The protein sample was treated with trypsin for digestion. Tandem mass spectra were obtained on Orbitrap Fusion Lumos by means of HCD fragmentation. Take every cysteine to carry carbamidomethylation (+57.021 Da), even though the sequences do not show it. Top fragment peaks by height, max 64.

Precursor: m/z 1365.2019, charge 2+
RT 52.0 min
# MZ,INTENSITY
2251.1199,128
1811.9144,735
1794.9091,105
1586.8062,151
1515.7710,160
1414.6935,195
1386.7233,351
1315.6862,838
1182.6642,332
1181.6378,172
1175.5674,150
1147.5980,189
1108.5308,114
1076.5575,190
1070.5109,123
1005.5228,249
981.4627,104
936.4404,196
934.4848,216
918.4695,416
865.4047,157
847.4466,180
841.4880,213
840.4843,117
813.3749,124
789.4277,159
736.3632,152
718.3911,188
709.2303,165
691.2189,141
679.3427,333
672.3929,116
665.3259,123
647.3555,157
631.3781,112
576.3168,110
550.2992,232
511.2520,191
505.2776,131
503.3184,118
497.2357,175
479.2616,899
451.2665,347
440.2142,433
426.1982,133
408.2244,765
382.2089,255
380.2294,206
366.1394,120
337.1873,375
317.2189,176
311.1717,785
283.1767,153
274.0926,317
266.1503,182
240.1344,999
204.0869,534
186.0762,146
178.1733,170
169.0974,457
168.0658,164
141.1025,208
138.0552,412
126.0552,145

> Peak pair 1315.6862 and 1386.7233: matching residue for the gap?
Gap of 71.0371 observed, consistent with residue mass 71.0371 for alanine (A).

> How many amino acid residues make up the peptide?
30 amino acid residues.

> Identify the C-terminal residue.
Lysine (K).

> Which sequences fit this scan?
APAPAAPAAAEPQAEAPAAAASSEQSVAVK
Est. probability: 99%
Competing matches: n/a

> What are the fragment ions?
141.1025: a2, 169.0974: b2, 240.1344: b3, 266.1503: int(PAP), 311.1717: int(APAA), 317.2189: y3, 337.1873: b4, 380.2294: a5, 382.2089: int(PAAAA), 408.2244: b5, 426.1982: int(AEPQ), 440.2142: int(PAAAE), 451.2665: a6, 479.2616: b6, 497.2357: int(PQAEA), 503.3184: y5, 505.2776: int(PAPAAP), 576.3168: b7, 631.3781: y6, 647.3555: b8, 718.3911: b9, 789.4277: b10, 847.4466: y8, 918.4695: b11, 934.4848: y9, 1005.5228: y10, 1076.5575: y11, 1147.5980: y12, 1315.6862: y14, 1386.7233: y15, 1414.6935: b16, 1515.7710: y16, 1586.8062: y17, 1811.9144: y19, 2251.1199: y24

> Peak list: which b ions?
b2, b3, b4, b5, b6, b7, b8, b9, b10, b11 and b16.

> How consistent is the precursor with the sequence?
The mass error is +8.2 ppm, as the calculated m/z is 1365.1907.